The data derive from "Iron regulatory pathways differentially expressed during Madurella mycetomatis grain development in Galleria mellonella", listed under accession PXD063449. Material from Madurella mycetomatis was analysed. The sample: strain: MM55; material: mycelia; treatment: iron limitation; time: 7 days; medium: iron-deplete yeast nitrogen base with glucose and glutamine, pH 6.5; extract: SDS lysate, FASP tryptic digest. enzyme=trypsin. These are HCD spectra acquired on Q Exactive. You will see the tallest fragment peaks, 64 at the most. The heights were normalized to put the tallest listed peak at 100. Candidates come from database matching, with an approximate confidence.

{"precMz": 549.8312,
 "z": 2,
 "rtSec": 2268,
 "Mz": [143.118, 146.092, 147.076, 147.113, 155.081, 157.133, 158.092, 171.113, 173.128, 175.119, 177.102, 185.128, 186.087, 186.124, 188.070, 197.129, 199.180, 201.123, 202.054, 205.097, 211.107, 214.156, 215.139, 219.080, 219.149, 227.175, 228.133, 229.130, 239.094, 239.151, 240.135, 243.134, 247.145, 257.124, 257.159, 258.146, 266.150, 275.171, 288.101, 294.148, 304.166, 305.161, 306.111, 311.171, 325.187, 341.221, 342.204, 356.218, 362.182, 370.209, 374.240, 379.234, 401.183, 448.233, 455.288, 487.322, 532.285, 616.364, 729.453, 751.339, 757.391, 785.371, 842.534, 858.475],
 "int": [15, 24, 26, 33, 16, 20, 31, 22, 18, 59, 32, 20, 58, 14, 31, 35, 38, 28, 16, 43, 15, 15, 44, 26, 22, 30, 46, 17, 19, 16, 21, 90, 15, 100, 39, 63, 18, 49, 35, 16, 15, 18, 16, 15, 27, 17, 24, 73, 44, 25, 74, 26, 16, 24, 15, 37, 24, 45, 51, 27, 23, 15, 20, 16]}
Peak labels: y1 = 147.11 | y2 = 275.17 | y3 = 374.24 | y4 = 487.32 | y5 = 616.36 | y6 = 729.45 | y7 = 842.53 | b3 = 257.12 | b4 = 370.21 | y2-H2O = 257.16 | y2-NH3 = 258.15 | a3 = 229.13 | internal IVQ = 341.22 | internal EIV = 342.20 | internal LIE = 356.22 | internal IEIV = 455.29
What it could be:
#1 AGQLIEIVQK (99%)
PTMs: none | Matched intensity: 35% | Bonds covered: 7 of 9 | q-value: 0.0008